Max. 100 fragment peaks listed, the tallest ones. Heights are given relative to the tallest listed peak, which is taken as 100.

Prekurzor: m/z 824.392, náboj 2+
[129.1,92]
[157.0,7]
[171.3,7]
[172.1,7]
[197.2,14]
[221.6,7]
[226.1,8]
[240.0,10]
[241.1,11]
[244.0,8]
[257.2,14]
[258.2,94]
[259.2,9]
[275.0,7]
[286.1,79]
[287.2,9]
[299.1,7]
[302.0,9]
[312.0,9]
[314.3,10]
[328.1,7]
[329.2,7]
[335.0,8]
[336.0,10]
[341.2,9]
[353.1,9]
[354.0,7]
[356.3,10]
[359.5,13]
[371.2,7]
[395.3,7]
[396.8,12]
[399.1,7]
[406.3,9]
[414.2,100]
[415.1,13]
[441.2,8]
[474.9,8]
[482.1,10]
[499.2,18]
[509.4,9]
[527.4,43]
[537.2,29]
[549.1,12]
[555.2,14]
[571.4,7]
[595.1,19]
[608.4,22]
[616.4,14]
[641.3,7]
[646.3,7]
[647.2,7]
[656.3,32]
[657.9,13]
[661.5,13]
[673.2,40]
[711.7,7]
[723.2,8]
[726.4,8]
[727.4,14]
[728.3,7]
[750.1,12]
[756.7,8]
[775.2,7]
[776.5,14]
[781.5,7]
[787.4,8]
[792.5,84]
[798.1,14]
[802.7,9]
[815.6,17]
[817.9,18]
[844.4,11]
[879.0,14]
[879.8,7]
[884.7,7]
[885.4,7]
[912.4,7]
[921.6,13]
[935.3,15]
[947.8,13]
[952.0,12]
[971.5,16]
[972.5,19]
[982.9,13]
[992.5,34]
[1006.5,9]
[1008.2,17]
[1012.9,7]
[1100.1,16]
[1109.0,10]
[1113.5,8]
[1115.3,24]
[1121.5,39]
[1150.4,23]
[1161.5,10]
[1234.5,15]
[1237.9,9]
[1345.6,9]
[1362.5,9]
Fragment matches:
- b3, 414.2
- a2, 258.2
- a1, 129.1
- y7, 792.5
- b2, 286.1
- b4, 527.4
- y10, 1121.5
- y9, 992.5
- b5, 656.3
- y4, 537.2
- y5, 608.4
- precursor-H2O 2+, 815.6
- y11, 1234.5
- b6, 727.4
- y2-H2O, 257.2
- b3 M+1, 415.1
- y7 2+, 396.8
- y3, 406.3
- b4-H2O, 509.4
- y12-NH3 or a12, 1345.6
- y12, 1362.5
- b1, 157.0
- b6 M+1, 728.3
- y2, 275.0
Peptide call: (cam)-VEQLEAEPSAMMQK
ID confidence: strong
Molecular formula: C68H114N18O25S2 | Matched intensity: 49% | Backbone bonds with an ion: 11 of 13 | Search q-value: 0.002 | Residues the ladder does not order: P8-S9, Q13-K14

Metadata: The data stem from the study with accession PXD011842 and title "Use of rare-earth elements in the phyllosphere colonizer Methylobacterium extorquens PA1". Sample organism: Methylorubrum extorquens PA1. The sample: strain: PA1; material: bacterial cells. The digestion used trypsin. The instrument was Orbitrap Fusion, and the fragmentation method was HCD. Fragments were measured at unit resolution, so match them within 0.5 m/z.